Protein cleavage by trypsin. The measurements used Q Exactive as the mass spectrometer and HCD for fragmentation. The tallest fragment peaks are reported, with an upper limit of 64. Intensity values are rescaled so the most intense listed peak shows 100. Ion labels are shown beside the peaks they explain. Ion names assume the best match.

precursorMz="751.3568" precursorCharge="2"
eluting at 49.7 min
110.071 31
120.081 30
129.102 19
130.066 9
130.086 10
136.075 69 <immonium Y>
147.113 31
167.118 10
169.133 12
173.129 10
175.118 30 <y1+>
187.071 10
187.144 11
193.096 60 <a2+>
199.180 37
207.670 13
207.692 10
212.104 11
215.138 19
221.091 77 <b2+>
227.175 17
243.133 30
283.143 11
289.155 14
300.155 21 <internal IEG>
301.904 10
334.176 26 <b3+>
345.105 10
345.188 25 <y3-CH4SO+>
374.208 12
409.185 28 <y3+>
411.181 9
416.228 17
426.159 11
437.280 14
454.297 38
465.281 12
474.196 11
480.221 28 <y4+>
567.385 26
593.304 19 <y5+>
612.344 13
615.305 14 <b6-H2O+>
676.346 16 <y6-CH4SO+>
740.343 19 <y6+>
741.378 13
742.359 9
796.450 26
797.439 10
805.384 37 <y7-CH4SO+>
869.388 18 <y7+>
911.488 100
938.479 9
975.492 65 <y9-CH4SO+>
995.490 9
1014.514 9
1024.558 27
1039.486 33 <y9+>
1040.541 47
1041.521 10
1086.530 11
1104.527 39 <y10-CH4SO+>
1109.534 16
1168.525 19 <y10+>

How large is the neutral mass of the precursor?
Evaluating 2 × (m/z − 1.00728) gives 1500.699 Da.

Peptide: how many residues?
Number of residues: 13.

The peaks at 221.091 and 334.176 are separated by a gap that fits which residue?
The gap equals 113.085 and corresponds to leucine or isoleucine (L/I), which has a residue mass of 113.084.

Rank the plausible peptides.
GYIEGLEM[Oxidation]LASM[Oxidation]R (0.99)

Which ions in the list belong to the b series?
b2 and b3.